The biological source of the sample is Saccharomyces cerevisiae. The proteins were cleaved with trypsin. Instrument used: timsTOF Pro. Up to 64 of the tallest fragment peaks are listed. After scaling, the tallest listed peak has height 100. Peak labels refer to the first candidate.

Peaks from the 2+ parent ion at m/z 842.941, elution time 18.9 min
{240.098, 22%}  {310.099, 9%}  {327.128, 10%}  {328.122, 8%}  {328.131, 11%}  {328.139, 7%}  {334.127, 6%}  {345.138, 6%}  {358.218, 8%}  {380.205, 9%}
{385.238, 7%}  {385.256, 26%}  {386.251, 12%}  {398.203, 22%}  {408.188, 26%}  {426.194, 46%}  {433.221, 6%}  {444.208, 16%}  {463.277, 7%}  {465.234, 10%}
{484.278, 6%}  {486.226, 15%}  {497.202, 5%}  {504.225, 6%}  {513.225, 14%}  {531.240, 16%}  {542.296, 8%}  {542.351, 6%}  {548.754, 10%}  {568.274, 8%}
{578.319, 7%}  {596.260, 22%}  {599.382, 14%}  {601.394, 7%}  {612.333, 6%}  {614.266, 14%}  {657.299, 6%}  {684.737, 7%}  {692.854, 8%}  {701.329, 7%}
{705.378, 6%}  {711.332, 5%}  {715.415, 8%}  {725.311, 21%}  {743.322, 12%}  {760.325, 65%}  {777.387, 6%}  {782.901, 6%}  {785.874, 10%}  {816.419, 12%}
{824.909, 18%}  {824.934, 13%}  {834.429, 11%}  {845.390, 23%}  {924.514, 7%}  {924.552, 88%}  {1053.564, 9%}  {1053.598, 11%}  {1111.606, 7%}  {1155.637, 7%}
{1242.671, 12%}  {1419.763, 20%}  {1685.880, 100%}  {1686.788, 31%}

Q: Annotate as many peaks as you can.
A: 385.256 = y3, 599.382 = y5, 924.552 = y8, 1053.598 = y9, 345.138 = b3, 444.208 = b4, 531.240 = b5, 612.333 = y11-H2O²⁺, 705.378 = y13-H2O²⁺, 240.098 = b2-H2O, 327.128 = b3-H2O, 426.194 = b4-H2O, 513.225 = b5-H2O, 614.266 = b6-H2O, 743.322 = b7-H2O, 834.429 = p-NH3²⁺

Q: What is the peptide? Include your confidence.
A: EQSVSTEPLDTLPLR
How sure: very strong

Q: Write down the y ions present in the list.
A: y3, y5, y8 and y9.

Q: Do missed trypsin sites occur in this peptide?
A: None.

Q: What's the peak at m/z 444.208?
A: m/z 444.208, ion b4, the first 4 residues (EQSV), charge 1+.